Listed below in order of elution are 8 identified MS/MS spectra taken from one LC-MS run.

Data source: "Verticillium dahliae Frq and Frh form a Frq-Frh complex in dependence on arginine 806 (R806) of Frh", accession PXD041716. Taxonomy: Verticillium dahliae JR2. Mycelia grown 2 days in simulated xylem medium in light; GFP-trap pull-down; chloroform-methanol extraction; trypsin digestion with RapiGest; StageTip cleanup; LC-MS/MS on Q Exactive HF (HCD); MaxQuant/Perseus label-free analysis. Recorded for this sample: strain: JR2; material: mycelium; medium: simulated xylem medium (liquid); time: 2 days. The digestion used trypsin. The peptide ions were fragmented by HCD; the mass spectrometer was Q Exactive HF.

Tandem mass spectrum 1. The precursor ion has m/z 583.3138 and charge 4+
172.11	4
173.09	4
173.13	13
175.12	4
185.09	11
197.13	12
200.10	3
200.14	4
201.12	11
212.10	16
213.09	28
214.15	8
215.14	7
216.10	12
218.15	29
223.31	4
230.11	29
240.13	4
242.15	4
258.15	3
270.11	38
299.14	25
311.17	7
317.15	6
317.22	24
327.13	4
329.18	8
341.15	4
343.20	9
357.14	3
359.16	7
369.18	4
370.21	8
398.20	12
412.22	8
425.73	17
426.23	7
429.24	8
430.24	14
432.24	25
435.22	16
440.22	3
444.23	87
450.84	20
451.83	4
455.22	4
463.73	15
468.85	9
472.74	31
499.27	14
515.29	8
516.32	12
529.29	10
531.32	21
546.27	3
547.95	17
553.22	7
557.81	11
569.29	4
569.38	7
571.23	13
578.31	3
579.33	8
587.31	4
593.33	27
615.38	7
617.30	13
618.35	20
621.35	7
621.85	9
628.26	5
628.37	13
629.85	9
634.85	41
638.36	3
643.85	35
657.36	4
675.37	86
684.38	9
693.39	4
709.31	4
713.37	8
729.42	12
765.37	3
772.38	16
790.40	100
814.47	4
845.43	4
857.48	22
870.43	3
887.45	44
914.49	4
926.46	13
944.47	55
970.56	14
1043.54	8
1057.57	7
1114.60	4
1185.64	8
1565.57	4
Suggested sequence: KKEELTQISGATVGPDGSVDVAK with an M+1 precursor (firm, 99%)
Chemical formula: C99H169N27O37 | Source protein: Methylthioribose-1-phosphate isomerase (MRI1, A0A2J8DWA0) | Neutral mass: 2329.226 Da (M+1 peak)
Identified fragments:
218.15	y2
317.22	y3
432.24	y4
531.32	y5
618.35	y6
675.37	y7
790.40	y8
887.45	y9
444.23	y9^2+
944.47	y10
472.74	y10^2+
1043.54	y11
515.29	b4
258.15	b4^2+
628.37	b5
729.42	b6
857.48	b7
429.24	b7^2+
970.56	b8
1057.57	b9
529.29	b9^2+
1114.60	b10
557.81	b10^2+
1185.64	b11
593.33	b11^2+
643.85	b12^2+
693.39	b13^2+
200.14	y2-18
201.12	y2-17
657.36	y7-18
329.18	y7-18^2+
772.38	y8-18
870.43	y9-17
435.22	y9-18^2+
926.46	y10-18
463.73	y10-18^2+
634.85	b12-18^2+
684.38	b13-18^2+
173.09	internal AT
185.09	internal PD-28
197.13	internal LT-18
212.10	internal TQ-18
213.09	internal PD
214.15	internal QI-28
215.14	internal LT
216.10	internal SGA
230.11	internal TQ
242.15	internal QI
270.11	internal GPD
317.15	internal SGAT
327.13	internal GPDG
343.20	internal LTQ
359.16	internal DGSV
369.18	internal VGPD
571.23	internal PDGSVD

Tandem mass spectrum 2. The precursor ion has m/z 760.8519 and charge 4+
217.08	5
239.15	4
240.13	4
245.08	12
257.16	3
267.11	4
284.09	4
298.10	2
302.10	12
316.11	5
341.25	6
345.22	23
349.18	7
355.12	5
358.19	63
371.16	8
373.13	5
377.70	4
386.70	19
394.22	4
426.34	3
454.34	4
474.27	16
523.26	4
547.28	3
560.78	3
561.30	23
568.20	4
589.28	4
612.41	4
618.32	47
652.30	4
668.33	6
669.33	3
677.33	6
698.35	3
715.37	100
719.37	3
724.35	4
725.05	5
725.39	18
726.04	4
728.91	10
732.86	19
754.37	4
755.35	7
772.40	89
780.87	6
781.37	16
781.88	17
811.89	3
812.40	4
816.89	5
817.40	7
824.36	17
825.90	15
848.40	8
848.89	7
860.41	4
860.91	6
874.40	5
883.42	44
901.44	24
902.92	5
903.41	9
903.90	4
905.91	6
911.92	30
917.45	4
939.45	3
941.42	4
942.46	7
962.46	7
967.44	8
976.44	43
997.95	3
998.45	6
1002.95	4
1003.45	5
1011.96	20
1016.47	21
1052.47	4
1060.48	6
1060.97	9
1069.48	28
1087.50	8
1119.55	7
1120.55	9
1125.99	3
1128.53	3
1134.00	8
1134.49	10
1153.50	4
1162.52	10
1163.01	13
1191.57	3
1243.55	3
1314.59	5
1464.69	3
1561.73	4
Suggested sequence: KQHEEGDIRLEEWDGEADEGPGSEGLR with an M+2 precursor (firm, 99%)
Chemical formula: C126H192N38O50 | Source protein: NADH-ubiquinone oxidoreductase 29.9 kDa subunit (BJF96_g116, A0A2J8DSF0) | Neutral mass: 3039.378 Da (M+2 peak)
Identified fragments:
345.22	y3
474.27	y4
561.30	y5
618.32	y6
715.37	y7
358.19	y7^2+
772.40	y8
386.70	y8^2+
901.44	y9
1016.47	y10
1087.50	y11
257.16	b2
394.22	b3
523.26	b4
652.30	b5
824.36	b7
547.28	b9^2+
668.33	b11^2+
732.86	b12^2+
825.90	b13^2+
883.42	b14^2+
589.28	b14^3+
911.92	b15^2+
976.44	b16^2+
1011.96	b17^2+
1069.48	b18^2+
1134.00	b19^2+
698.35	y7-17
349.18	y7-18^2+
377.70	y8-18^2+
998.45	y10-18
1314.59	y24-17^2+
239.15	b2-18
240.13	b2-17
724.35	b12-17^2+
816.89	b13-18^2+
874.40	b14-18^2+
902.92	b15-18^2+
903.41	b15-17^2+
967.44	b16-18^2+
1002.95	b17-18^2+
1003.45	b17-17^2+
1060.97	b18-17^2+
1153.50	b20-18^2+
217.08	internal SE
245.08	internal DE
267.11	internal HE
284.09	internal EGD-18
302.10	internal EGD
316.11	internal EEG
371.16	internal PGSE
373.13	internal DGEA

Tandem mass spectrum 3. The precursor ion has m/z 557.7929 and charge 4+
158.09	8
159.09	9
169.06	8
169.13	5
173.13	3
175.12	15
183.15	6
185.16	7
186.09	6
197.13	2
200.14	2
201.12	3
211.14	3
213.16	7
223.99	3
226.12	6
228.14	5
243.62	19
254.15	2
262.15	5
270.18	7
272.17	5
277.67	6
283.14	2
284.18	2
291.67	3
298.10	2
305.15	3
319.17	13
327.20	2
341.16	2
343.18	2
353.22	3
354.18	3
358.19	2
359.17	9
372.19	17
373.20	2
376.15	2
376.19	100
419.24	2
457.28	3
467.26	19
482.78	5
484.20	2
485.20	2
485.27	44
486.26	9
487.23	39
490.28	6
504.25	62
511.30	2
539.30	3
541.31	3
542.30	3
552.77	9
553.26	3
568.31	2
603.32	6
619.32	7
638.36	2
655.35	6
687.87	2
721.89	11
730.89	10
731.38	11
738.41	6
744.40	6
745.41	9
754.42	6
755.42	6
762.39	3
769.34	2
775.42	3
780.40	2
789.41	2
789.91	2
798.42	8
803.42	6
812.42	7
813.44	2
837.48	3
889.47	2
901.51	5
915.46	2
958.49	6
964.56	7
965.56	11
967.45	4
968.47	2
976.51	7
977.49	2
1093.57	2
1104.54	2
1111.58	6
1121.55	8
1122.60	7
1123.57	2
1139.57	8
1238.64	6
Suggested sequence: AGDKLPVGVWVHGGSYVQGGSR with an M+2 precursor (firm, 99%)
Chemical formula: C99H152N30O29 | Neutral mass: 2227.142 Da (M+2 peak)
Identified fragments:
175.12	y1
262.15	y2
319.17	y3
376.19	y4
504.25	y5
603.32	y6
967.45	y10
552.77	y11^2+
372.19	b4
485.27	b5
291.67	b6^2+
738.41	b8
837.48	b9
419.24	b9^2+
730.89	b15^2+
812.42	b16^2+
158.09	y1-17
358.19	y4-18
359.17	y4-17
487.23	y5-17
243.62	y5-18^2+
354.18	b4-18
467.26	b5-18
721.89	b15-18^2+
803.42	b16-18^2+
457.28	a5
169.13	internal PV-28
183.15	internal LP-28
186.09	internal QG
197.13	internal PV
200.14	internal VQ-28
211.14	internal LP
228.14	internal VQ
343.18	internal GVW
353.22	internal PVGV
638.36	internal PVGVWV
159.09	imm W
731.38	b15^2+ iso1

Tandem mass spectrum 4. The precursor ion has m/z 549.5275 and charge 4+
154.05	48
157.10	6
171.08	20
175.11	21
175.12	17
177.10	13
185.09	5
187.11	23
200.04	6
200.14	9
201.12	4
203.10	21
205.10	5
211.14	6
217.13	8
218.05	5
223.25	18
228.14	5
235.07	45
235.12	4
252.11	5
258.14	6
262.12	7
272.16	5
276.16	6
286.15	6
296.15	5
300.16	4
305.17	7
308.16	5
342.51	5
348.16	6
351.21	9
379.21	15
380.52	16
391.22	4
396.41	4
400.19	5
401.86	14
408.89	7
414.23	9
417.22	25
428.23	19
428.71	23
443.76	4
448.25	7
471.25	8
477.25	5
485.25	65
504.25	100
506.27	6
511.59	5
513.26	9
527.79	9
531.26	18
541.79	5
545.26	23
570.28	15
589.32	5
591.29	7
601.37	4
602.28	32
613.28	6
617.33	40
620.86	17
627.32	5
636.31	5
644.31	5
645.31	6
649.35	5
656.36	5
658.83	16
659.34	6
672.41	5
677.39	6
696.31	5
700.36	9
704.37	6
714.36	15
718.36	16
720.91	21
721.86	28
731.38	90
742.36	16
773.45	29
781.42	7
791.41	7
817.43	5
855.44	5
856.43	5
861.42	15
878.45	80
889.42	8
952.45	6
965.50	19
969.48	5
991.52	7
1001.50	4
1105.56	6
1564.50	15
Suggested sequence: SM[Oxidation]LGAHPELHNIFNISNQR with an M+1 precursor (firm, 99%)
Chemical formula: C94H148N30O29S | Neutral mass: 2194.081 Da (M+1 peak)
Identified fragments:
175.12	y1
417.22	y3
504.25	y4
617.33	y5
731.38	y6
878.45	y7
991.52	y8
1105.56	y9
791.41	y13^2+
235.07	b2
348.16	b3
613.28	b6
952.45	b9
545.26	b10^2+
602.28	b11^2+
401.86	b11^3+
658.83	b12^2+
286.15	y2-17
400.19	y3-17
714.36	y6-17
861.42	y7-17
171.08	b2-64
1001.50	b18-18^2+
200.14	internal NI-28
201.12	internal IS
228.14	internal NI
235.12	internal HP
252.11	internal HN
262.12	internal FN
379.21	internal LGAH
477.25	internal HPEL
591.29	internal PELHN
704.37	internal PELHNI

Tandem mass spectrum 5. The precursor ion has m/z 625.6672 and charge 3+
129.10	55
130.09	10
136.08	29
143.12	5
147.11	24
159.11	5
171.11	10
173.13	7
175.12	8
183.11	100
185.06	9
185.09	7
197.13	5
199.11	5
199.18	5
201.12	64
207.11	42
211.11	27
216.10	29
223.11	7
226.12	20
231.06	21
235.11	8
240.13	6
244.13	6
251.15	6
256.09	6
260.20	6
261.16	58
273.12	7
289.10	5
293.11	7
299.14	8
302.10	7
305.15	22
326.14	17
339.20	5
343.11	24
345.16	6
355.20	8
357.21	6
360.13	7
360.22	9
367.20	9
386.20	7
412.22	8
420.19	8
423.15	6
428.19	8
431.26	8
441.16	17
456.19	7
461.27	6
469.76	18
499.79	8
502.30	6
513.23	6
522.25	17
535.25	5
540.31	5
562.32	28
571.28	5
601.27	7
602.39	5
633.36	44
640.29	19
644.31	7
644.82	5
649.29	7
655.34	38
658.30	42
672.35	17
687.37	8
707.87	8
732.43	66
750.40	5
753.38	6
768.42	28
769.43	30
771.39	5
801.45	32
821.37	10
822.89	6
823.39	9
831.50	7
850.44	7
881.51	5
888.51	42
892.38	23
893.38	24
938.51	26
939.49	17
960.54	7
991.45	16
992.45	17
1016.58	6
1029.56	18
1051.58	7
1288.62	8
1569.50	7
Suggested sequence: QC[Carbamidomethyl]AIGAGLSQGVVATTVNK with an M+1 precursor (firm, 99%)
Chemical formula: C78H136N24O27S | Source protein: acetyl-CoA C-acetyltransferase (BJF96_g4310, A0A2J8ECN1) | Neutral mass: 1873.980 Da (M+1 peak)
Identified fragments:
147.11	y1
261.16	y2
360.22	y3
461.27	y4
562.32	y5
633.36	y6
732.43	y7
831.50	y8
888.51	y9
1016.58	y10
289.10	b2
360.13	b3
601.27	b6
658.30	b7
771.39	b8
129.10	y1-18
130.09	y1-17
244.13	y2-17
499.79	y10-18^2+
343.11	b3-17
456.19	b4-17
640.29	b7-18
753.38	b8-18
273.12	internal SQG
345.16	internal C[Carbamidomethyl]AI

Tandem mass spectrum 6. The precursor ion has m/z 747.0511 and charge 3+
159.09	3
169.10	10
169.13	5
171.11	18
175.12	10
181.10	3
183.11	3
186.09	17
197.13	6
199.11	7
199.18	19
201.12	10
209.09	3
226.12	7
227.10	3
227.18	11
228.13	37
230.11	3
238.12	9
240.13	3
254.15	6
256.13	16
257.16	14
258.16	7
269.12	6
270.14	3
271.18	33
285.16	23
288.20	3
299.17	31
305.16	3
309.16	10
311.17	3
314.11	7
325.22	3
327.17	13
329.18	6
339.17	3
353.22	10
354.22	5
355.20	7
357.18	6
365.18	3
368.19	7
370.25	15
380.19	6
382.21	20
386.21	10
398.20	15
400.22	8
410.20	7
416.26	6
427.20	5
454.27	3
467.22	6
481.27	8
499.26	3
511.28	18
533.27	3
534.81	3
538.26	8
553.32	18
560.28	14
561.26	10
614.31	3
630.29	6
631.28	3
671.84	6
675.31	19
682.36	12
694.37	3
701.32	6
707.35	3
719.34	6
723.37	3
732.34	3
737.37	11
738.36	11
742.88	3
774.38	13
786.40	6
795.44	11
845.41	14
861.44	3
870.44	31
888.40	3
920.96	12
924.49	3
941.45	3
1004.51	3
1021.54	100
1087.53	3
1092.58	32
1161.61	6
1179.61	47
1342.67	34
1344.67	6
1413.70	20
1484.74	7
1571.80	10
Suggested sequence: LGGAVTPASAAYSAPELEHQLR with an M+1 precursor (firm, 99%)
Chemical formula: C98H156N28O32 | Source protein: 4-coumarate-CoA ligase (BJF96_g3819, A0A2J8C788) | Neutral mass: 2238.131 Da (M+1 peak)
Identified fragments:
175.12	y1
288.20	y2
416.26	y3
553.32	y4
682.36	y5
795.44	y6
924.49	y7
1021.54	y8
511.28	y8^2+
1092.58	y9
1179.61	y10
1342.67	y11
671.84	y11^2+
1413.70	y12
707.35	y12^2+
1484.74	y13
742.88	y13^2+
1571.80	y14
786.40	y14^2+
870.44	y16^2+
920.96	y17^2+
171.11	b2
228.13	b3
299.17	b4
271.18	y2-17
1004.51	y8-17
1161.61	y10-18
861.44	y16-18^2+
481.27	b6-18
169.10	internal PA
181.10	internal TP-18
183.11	internal VT-18
186.09	internal GGA
199.11	internal TP
201.12	internal VT
209.09	internal PE-18
227.10	internal PE
230.11	internal ASA
238.12	internal PAS-18
256.13	internal PAS
270.14	internal TPA
285.16	internal GGAV
327.17	internal PASA
329.18	internal GAVT
357.18	internal TPAS
380.19	internal LEH
561.26	internal PASAAY

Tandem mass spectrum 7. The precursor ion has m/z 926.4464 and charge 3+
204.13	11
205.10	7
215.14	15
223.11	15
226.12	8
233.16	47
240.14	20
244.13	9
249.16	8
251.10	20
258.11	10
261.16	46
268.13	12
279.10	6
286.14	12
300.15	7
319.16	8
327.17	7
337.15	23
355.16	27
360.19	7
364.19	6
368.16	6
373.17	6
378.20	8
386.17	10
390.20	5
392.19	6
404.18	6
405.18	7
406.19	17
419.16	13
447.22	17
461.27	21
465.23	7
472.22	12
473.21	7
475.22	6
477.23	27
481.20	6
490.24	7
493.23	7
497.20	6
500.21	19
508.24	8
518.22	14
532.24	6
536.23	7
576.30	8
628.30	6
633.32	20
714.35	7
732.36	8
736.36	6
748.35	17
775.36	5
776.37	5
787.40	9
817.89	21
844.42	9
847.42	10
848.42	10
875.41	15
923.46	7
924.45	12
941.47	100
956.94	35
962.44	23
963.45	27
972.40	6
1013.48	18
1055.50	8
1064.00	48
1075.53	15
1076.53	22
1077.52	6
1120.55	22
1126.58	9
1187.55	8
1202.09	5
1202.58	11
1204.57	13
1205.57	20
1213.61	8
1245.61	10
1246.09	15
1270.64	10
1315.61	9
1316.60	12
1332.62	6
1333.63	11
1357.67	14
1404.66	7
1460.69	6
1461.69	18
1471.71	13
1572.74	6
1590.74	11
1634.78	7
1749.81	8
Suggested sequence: EGVSYITLYDYNSGSGKPGPNDSINK with an M+2 precursor (firm, 99%)
Chemical formula: C121H183N31O44 | Neutral mass: 2776.317 Da (M+2 peak)
Identified fragments:
261.16	y2
461.27	y4
576.30	y5
787.40	y7
844.42	y8
941.47	y9
1126.58	y11
1213.61	y12
1270.64	y13
1357.67	y14
1471.71	y15
736.36	y15^2+
1634.78	y16
817.89	y16^2+
1749.81	y17
875.41	y17^2+
956.94	y18^2+
1013.48	y19^2+
1064.00	y20^2+
1120.55	y21^2+
1202.09	y22^2+
1245.61	y23^2+
286.14	b3
373.17	b4
536.23	b5
244.13	y2-17
923.46	y9-18
924.45	y9-17
1055.50	y20-17^2+
268.13	b3-18
355.16	b4-18
518.22	b5-18
732.36	b7-18
508.24	a5
215.14	internal IT
223.11	internal SY-28
251.10	internal SY
279.10	internal YD
360.19	internal YIT-18
364.19	internal SYI
378.20	internal YIT
465.23	internal SYIT
481.20	internal PGPND
493.23	internal TLYD
1202.58	y22^2+ iso1

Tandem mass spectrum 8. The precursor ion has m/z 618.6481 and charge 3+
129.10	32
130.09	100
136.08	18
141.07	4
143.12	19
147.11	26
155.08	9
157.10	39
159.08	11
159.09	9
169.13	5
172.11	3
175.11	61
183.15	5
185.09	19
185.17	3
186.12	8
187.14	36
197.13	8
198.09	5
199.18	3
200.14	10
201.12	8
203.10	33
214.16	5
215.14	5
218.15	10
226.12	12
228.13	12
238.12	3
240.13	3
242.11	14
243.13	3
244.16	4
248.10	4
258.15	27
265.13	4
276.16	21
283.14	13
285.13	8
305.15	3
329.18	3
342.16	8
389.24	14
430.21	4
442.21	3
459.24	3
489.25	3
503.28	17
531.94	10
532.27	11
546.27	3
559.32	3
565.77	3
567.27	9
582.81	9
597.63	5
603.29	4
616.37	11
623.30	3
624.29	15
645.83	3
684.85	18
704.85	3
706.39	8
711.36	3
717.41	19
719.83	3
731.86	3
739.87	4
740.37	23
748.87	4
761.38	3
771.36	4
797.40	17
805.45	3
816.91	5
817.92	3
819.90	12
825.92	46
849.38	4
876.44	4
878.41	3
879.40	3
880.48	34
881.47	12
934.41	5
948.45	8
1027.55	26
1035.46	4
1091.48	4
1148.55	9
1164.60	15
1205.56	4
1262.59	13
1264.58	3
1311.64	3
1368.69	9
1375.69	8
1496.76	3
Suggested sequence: TTGPQGFHFYTLNLEK with an M+1 precursor (firm, 99%)
Chemical formula: C86H125N21O25 | Source protein: MTHFR SAM-binding regulatory domain-containing protein (BJF96_g5982, A0A366NYS4) | Neutral mass: 1852.922 Da (M+1 peak)
Identified fragments:
147.11	y1
276.16	y2
389.24	y3
503.28	y4
616.37	y5
717.41	y6
880.48	y7
1027.55	y8
1164.60	y9
582.81	y9^2+
1368.69	y11
684.85	y11^2+
1496.76	y12
748.87	y12^2+
797.40	y13^2+
531.94	y13^3+
825.92	y14^2+
876.44	y15^2+
203.10	b2
129.10	y1-18
130.09	y1-17
258.15	y2-18
739.87	y12-18^2+
740.37	y12-17^2+
816.91	y14-18^2+
185.09	b2-18
242.11	b3-18
175.11	a2
141.07	internal TG-18
155.08	internal GP
159.08	internal TG
187.14	internal TL-28
197.13	internal TL-18
200.14	internal LN-28
215.14	internal TL
226.12	internal PQ
228.13	internal LN
243.13	internal LE
283.14	internal GPQ
285.13	internal FH
329.18	internal TLN
342.16	internal GFH
430.21	internal PQGF
567.27	internal PQGFH
136.08	imm Y
532.27	y13^3+ iso1